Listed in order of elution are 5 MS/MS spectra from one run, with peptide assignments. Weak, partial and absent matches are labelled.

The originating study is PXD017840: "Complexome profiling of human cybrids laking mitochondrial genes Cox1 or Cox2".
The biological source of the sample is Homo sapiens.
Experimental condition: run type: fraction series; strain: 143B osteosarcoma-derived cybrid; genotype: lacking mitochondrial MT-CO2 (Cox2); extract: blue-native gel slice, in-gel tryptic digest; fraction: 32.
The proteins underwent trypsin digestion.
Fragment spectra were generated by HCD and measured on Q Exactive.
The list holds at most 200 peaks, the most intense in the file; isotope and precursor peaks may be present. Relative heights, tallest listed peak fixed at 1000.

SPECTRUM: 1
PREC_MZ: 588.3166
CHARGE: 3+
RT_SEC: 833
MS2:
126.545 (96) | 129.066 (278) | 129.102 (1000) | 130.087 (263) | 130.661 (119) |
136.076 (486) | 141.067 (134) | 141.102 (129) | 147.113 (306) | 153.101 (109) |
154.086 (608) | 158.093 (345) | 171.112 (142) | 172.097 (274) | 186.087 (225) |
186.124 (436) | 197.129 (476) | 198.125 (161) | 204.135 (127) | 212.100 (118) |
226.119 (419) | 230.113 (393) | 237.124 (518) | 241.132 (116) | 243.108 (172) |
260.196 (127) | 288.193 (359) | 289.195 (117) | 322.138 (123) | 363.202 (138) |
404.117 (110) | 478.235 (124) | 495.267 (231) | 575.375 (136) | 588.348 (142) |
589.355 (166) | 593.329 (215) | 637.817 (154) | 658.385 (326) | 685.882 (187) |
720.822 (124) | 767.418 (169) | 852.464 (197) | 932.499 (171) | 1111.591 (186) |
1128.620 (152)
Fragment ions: {"147.113": "y1 +K", "260.196": "y2 +L", "658.385": "y6", "852.464": "y7 +H[Carbamidomethyl]", "495.267": "y8++ +H", "593.329": "y10++ +PV", "685.882": "y12++ +GK", "767.418": "y13++ +Y", "129.066": "b2 +GA", "230.113": "b3 +T", "129.102": "y1-H2O", "130.087": "y1-NH3", "212.100": "b3-H2O", "322.138": "int TYG", "136.076": "immonium Y"}
Possible identities:
1. GATYGKPVHH[Carbamidomethyl]GVNQLK [70%]
2. other [30%]
Observed mass: 1761.928 Da

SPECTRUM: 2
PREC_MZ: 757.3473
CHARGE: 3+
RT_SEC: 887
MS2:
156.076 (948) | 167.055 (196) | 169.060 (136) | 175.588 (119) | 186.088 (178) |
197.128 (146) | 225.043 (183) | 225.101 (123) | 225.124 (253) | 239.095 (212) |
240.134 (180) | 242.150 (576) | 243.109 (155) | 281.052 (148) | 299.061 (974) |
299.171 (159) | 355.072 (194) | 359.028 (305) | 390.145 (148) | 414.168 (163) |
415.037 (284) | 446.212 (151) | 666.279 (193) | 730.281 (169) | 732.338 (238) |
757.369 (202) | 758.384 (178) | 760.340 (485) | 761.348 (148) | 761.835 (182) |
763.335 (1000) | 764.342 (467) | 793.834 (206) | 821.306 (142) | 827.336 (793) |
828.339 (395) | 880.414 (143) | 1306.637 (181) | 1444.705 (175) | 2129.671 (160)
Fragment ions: {"156.076": "y1 +H", "243.109": "y2 +S", "390.145": "y3 +M[Oxidation]", "730.281": "y7", "827.336": "y8 +P", "414.168": "y8++", "793.834": "y16++", "242.150": "b2 +LQ", "299.171": "b3 +G", "1306.637": "b13", "225.101": "y2-H2O", "763.335": "y8-CH4SO", "761.835": "y16-CH4SO++", "225.124": "b2-NH3", "764.342": "y8-CH4SO M+1", "828.339": "y8 M+1"}
Possible identities:
1. LQGQKEPGDQGPAHPPGADM[Oxidation]SH [85%]
2. other [15%]
Elemental formula: C94H144N30O34S | Precursor mass error: +0.8 ppm | Bonds covered: 9 of 21 | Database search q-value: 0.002 | Observed mass: 2269.020 Da | Specificity: one end was not made by the enzyme | Residues whose order the peaks leave open: L1-Q2, Q4-E6, P7-A13, P16-D19

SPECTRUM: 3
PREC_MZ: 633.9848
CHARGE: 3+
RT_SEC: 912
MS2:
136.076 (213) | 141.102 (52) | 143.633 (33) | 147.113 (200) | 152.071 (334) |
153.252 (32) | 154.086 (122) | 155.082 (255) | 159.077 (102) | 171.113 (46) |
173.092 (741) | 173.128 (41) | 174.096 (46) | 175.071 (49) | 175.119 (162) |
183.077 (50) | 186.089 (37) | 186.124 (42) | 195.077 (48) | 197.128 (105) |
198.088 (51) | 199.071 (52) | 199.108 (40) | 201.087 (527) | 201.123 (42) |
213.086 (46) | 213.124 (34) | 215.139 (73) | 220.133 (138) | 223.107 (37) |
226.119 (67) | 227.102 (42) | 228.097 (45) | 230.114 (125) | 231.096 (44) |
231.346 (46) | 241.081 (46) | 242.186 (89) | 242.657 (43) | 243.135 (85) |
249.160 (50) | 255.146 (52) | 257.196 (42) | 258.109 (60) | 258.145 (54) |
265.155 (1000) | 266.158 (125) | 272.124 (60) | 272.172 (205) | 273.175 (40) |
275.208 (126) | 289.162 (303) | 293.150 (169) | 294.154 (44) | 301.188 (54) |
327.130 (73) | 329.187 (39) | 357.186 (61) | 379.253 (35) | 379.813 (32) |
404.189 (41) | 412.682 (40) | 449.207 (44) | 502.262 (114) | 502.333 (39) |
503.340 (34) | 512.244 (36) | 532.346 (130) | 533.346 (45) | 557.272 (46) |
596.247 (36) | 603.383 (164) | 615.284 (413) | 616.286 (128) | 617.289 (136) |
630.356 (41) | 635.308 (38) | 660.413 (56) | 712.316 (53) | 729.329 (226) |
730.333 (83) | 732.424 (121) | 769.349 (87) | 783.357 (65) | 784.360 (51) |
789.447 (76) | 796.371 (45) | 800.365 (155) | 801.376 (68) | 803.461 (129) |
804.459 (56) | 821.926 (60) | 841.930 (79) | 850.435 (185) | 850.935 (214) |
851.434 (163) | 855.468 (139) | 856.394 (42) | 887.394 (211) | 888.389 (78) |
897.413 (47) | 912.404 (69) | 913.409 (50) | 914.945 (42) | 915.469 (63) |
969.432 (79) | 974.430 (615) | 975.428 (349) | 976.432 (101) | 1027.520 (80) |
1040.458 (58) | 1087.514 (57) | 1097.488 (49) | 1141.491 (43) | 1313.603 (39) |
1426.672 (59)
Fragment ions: {"147.113": "y1 +K", "275.208": "y2 +K", "532.346": "y5 +SGL", "603.383": "y6 +A", "732.424": "y7 +E", "803.461": "y8 +A", "850.435": "y15++", "201.087": "b2 +AE", "272.124": "b3 +A", "557.272": "b5 +ER", "783.357": "b7 +PE", "969.432": "b8 +E[Carbamidomethyl]", "1097.488": "b9 +Q", "257.196": "y2-H2O", "183.077": "b2-H2O", "173.092": "a2", "258.145": "int SGL", "357.186": "int AER", "512.244": "int ERPE", "174.096": "a2 M+1", "533.346": "y5 M+1", "784.360": "b7 M+1", "804.459": "y8 M+1", "850.935": "y15++ M+1", "851.434": "y15++ M+2"}
Possible identities:
1. AEAERPEE[Carbamidomethyl]QAEASGLKK [65%]
2. AEAERPE[Carbamidomethyl]EQAEASGLKK [5%]
3. other [30%]
The doubt is over which residue is modified.
Observed mass: 1898.933 Da

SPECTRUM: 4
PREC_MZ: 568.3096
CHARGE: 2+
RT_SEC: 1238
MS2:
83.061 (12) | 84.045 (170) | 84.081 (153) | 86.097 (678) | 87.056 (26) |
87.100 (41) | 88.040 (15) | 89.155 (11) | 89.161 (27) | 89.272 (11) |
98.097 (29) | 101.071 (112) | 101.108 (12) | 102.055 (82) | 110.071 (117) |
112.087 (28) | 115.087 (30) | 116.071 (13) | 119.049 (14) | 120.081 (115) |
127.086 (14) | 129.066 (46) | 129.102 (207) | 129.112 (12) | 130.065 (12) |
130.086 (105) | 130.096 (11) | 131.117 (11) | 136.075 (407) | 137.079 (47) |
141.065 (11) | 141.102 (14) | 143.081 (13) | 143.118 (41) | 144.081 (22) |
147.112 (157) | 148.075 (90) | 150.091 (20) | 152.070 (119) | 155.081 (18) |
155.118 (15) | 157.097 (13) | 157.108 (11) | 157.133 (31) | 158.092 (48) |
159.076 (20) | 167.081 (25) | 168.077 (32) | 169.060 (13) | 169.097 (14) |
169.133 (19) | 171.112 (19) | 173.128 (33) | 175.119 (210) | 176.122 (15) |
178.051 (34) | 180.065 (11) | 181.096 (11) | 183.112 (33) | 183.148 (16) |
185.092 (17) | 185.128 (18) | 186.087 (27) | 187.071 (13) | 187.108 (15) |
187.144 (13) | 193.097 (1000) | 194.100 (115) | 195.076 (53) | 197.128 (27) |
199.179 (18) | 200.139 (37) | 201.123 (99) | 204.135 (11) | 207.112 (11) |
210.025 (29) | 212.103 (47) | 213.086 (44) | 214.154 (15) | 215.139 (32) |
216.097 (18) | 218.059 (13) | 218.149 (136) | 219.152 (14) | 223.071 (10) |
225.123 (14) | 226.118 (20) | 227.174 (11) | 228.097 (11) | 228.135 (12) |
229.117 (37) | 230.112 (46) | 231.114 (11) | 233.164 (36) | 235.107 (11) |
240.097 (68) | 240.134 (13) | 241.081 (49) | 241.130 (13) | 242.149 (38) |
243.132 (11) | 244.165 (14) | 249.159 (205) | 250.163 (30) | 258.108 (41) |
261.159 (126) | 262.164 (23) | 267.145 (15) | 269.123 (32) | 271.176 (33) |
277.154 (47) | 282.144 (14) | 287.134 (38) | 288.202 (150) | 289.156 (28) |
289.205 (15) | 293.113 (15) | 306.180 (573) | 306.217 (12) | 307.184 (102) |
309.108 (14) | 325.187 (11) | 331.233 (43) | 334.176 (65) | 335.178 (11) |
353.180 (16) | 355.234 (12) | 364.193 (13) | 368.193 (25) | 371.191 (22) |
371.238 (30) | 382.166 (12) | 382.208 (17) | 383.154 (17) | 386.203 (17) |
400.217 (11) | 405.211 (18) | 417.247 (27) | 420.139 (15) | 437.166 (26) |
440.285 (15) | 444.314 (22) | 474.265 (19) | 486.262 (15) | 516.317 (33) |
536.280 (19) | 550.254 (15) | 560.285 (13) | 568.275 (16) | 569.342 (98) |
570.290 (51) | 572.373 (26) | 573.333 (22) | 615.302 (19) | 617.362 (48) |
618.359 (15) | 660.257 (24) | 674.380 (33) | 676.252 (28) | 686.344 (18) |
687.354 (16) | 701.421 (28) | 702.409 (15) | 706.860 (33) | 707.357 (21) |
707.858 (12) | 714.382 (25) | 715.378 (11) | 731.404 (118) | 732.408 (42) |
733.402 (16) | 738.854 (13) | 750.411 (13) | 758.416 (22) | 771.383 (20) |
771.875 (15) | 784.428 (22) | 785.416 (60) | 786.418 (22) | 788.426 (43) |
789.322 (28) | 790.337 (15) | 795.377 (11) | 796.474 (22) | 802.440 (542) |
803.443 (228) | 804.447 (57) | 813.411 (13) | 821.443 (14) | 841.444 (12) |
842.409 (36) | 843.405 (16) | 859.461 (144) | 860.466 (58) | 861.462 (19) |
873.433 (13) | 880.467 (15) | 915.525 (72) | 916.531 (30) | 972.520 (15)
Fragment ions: no assignments
Possible identities: unknown
Observed mass: 1134.605 Da

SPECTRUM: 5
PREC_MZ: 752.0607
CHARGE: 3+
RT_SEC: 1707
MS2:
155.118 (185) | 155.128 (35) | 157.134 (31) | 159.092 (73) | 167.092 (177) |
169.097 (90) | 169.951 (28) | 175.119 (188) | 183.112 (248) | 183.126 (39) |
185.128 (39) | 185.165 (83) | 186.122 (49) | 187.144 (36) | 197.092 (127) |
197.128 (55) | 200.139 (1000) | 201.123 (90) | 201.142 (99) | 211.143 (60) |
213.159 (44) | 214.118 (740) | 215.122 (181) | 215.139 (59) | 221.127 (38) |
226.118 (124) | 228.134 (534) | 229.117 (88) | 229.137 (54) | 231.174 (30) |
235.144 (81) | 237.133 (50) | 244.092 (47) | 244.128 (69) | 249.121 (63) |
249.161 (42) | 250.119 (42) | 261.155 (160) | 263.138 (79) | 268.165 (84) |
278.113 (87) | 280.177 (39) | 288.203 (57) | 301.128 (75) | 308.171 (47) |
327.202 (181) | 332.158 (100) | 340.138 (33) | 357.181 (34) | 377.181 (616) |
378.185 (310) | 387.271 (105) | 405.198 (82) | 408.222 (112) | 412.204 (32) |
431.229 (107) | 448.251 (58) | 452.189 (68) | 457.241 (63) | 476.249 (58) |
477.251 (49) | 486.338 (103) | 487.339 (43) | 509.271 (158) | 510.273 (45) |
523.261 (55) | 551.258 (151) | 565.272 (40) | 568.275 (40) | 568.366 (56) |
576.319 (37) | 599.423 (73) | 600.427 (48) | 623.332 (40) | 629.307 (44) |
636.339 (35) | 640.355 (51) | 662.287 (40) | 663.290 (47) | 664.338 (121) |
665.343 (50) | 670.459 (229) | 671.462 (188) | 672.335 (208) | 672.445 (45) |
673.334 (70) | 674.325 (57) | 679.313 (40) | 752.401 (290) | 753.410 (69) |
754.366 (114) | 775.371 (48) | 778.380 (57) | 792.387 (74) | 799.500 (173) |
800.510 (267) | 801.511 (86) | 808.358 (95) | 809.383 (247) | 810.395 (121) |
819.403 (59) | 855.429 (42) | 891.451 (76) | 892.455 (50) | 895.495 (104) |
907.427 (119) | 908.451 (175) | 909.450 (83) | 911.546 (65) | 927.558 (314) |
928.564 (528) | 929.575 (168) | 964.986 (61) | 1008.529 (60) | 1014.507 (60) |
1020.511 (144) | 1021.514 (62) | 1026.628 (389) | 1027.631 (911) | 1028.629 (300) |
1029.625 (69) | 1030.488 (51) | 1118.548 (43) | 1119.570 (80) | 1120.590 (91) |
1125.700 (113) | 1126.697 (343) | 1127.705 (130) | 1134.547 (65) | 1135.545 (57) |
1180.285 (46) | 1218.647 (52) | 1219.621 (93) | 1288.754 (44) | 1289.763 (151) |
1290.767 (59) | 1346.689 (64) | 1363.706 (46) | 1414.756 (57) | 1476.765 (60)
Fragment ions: {"261.155": "y2 +NK", "408.222": "y3 +F", "509.271": "y4 +T", "672.335": "y5 +Y", "809.383": "y6 +H", "405.198": "y6++", "908.451": "y7 +V", "1120.590": "y9 +IV", "1363.706": "y11 +QD", "1476.765": "y12 +I", "228.134": "b2 +NL", "327.202": "b3 +V", "778.380": "b6 +EQH[Carbamidomethyl]", "891.451": "b7 +I", "1134.547": "b9 +QD", "1346.689": "b11 +IV", "244.128": "y2-NH3", "200.139": "a2", "452.189": "int EQH[Carbamidomethyl]", "551.258": "int VEQH[Carbamidomethyl]", "565.272": "int EQH[Carbamidomethyl]I", "201.142": "a2 M+1", "229.137": "b2 M+1", "510.273": "y4 M+1", "673.334": "y5 M+1", "892.455": "b7 M+1", "909.450": "y7 M+1", "1135.545": "b9 M+1"}
Possible identities:
1. NLVEQH[Carbamidomethyl]IQDIVVHYTFNK [50%]
2. NLVE[Carbamidomethyl]QHIQDIVVHYTFNK [25%]
3. other [25%]
The doubt is over which residue is modified.
Observed mass: 2253.160 Da